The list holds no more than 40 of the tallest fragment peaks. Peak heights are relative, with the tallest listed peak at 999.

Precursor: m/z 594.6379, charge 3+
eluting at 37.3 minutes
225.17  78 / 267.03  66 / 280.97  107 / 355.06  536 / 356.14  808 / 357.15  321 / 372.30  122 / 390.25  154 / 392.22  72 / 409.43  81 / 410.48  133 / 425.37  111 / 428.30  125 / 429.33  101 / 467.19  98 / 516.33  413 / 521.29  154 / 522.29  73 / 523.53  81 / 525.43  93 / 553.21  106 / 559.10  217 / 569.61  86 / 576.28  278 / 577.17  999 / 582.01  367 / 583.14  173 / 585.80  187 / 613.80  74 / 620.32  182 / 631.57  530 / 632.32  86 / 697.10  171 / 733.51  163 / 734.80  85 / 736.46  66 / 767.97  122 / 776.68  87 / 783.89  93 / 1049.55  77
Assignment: TELDNYITVLVMENK 0.90
Modifications: none
Formula: C78H128N18O27S
Explained intensity: 35%
Backbone bonds with an ion: 7 of 14
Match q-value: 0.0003
Protein match: Glutathione biosynthesis bifunctional protein GshAB (gshAB, A0ABT5UR98)
Protein positions: 495-509
Protein's organism: Eubacterium limosum
Order not fixed by the main ion series: T1-E2, L3-Y6, T8-V9, E13-K15
Peak identities: 372.30 = y3-H2O | 390.25 = y3 | 425.37 = b7²⁺ | 467.19 = y8²⁺ or b8-H2O²⁺ | 516.33 = b9-H2O²⁺ | 521.29 = y4 | 525.43 = b9²⁺ | 582.01 = b10²⁺ | 620.32 = y5 | 631.57 = b11²⁺ | 697.10 = b12²⁺ | 733.51 = y6 | 736.46 = b6 | 776.68 = y13²⁺ | 1049.55 = b9

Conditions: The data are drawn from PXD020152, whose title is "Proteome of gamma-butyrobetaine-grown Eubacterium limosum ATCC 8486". The sample comes from Eubacterium limosum. The sample: strain: ATCC 8486; genome: CP019962.1; material: cells; treatment: gamma-butyrobetaine as growth substrate; dose: 50 mM; medium: defined anaerobic low salt medium. Proteins were subjected to digestion with trypsin. Data were collected on Orbitrap Fusion. Fragment tolerance: 0.5 m/z.